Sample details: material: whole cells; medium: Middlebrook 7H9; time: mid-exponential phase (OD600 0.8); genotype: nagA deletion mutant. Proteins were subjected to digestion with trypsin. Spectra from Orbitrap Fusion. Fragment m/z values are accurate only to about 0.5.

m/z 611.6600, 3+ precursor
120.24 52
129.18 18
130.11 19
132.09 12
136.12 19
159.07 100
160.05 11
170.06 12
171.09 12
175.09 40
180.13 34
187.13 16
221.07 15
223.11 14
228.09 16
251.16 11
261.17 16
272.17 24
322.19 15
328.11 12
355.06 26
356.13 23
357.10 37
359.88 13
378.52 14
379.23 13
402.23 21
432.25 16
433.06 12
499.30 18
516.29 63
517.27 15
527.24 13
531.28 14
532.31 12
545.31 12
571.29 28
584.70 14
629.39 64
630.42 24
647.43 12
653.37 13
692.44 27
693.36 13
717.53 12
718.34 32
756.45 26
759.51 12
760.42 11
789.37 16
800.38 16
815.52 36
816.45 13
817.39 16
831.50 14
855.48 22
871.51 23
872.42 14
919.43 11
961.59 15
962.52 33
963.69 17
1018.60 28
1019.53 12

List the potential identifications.
KGGLVESEAFWININR (secure, 99%)

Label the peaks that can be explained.
159.07 → Imm-W
629.39 → y5
516.29 → y4
120.24 → Imm-F
175.09 → y1
815.52 → y6
962.52 → y7
1018.60 → b10
272.17 → y2-NH3
630.42 → y5 isotope
871.51 → b9
402.23 → y3
499.30 → y4-NH3
963.69 → y7 isotope
800.38 → b8
872.42 → b9 isotope
816.45 → y6 isotope
653.37 → b7-H2O
1019.53 → b10 isotope

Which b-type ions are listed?
b8, b9 and b10.

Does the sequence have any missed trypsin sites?
1, on the C-terminal side of K1.